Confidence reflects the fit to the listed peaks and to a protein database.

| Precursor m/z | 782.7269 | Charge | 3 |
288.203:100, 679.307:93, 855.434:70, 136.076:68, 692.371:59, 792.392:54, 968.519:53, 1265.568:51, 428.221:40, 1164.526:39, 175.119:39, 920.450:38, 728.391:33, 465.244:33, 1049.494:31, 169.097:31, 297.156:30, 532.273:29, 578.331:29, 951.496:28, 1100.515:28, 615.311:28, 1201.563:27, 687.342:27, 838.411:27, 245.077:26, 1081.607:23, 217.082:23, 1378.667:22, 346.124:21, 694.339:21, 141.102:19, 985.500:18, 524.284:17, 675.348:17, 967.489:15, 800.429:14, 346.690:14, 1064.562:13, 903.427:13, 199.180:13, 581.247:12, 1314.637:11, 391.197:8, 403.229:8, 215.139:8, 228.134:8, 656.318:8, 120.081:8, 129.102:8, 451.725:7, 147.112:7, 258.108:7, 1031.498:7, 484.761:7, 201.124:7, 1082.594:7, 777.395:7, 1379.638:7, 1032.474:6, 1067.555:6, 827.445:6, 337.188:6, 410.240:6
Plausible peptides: {"PAPAQLNYLLTDEQIM[Oxidation]EDLR": "99%"}
Molecular formula: C102H164N26O35S
Mass error: +0.7 ppm
Explained intensity: 84%
Backbone bonds with an ion: 17 of 19
Order not shown by the fragments: P1-A2, P3-A4
Ions assigned:
175.119  y_1
288.203  y_2
403.229  y_3
532.273  y_4
679.307  y_5
792.392  y_6
920.450  y_7
1049.494  y_8
1164.526  y_9
1265.568  y_10
169.097  b_2
337.188  b_4
465.244  b_5
578.331  b_6
692.371  b_7
855.434  b_8
968.519  b_9
1081.607  b_10
615.311  y_5-CH4SO
728.391  y_6-CH4SO
903.427  y_7-NH3
451.725  y_7-H2O++
985.500  y_8-CH4SO
1032.474  y_8-NH3
1100.515  y_9-CH4SO
1201.563  y_10-CH4SO
675.348  b_7-NH3
838.411  b_8-NH3
951.496  b_9-NH3
141.102  a_2
827.445  a_8
215.139  LT internal
217.082  TD internal
228.134  LN internal
245.077  DE internal
258.108  EQ internal
297.156  PAQ internal
346.124  TDE internal
391.197  LNY internal
410.240  PAQL internal
524.284  PAQLN internal
687.342  PAQLNY internal
136.076  imm(Y)

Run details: Species: Homo sapiens. Proteins were cut into peptides with trypsin. Fragmentation = HCD.